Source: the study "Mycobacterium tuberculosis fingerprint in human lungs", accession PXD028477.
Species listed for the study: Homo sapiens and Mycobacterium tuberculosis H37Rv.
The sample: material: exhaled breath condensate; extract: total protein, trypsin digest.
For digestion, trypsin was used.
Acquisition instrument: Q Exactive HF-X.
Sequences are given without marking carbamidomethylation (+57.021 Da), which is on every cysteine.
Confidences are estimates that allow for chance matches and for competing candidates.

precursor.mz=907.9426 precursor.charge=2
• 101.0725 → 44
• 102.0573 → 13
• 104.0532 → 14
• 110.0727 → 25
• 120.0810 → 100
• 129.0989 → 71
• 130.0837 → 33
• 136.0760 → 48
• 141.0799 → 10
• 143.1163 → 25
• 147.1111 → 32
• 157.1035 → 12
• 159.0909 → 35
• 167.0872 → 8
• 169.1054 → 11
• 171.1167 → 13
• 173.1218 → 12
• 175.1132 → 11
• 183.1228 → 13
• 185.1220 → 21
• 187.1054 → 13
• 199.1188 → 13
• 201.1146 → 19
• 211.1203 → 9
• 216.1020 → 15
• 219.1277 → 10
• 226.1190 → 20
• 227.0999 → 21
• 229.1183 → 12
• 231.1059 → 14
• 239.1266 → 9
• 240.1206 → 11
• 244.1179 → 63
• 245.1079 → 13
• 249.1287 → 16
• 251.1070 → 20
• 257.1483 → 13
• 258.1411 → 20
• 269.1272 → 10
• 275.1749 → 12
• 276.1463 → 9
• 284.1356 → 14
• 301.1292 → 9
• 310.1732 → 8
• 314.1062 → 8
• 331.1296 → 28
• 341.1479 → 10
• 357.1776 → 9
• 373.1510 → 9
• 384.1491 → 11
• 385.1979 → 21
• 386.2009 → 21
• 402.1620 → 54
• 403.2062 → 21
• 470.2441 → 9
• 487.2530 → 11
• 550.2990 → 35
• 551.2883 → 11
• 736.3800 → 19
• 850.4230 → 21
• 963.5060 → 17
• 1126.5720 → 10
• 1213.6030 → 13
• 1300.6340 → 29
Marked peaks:
y1 +K: 147.1111
y2 +Q: 275.1749
y4 +FQ: 550.2990
y5 +W: 736.3800
y10: 1300.6340
b4: 402.1620
y3-17: 386.2009
b3-18: 269.1272
b4-18: 384.1491
int QDI: 357.1776
Imm-Q: 101.0725
Imm-F: 120.0810
Imm-Y: 136.0760
Imm-W: 159.0909
Shortlist:
1. ASQDINSYLSWFQQK | 80%
2. none of these | 20%
Precursor neutral mass: 1813.871 Da